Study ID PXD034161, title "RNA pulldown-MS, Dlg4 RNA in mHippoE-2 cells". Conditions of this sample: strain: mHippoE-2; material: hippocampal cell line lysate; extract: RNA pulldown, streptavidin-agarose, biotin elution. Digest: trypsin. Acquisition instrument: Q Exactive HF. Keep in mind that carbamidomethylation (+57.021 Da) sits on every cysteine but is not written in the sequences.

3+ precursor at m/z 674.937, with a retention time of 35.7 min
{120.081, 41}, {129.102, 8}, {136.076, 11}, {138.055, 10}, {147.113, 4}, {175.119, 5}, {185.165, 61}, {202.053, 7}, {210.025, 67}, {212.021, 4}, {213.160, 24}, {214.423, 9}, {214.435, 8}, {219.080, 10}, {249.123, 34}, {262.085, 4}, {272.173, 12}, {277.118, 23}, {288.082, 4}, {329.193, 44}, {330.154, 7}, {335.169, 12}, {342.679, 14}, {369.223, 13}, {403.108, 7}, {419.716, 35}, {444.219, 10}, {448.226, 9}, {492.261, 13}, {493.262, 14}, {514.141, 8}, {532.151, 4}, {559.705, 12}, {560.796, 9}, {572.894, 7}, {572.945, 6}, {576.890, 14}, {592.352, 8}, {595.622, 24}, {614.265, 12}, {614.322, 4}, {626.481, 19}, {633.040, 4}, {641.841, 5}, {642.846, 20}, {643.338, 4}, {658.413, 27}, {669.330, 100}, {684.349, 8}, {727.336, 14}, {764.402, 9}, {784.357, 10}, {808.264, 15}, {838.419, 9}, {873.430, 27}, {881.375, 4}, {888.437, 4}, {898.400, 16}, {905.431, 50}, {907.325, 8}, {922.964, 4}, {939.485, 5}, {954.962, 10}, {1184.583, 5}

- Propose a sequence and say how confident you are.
  FEEDDGDVAM[Oxidation]NDPQDGPR [secure, 99%]

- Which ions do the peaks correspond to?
  y1 (175.119), y2 (272.173), y3 (329.193), y4 (444.219), y6 (669.330), y6^2 (335.169), y7 (784.357), y8 (898.400), b2 (277.118), b7 (808.264), b8 (907.325), y8-NH3 (881.375), a2 (249.123), internal DDG (288.082), internal DDGD (403.108), Imm-F (120.081)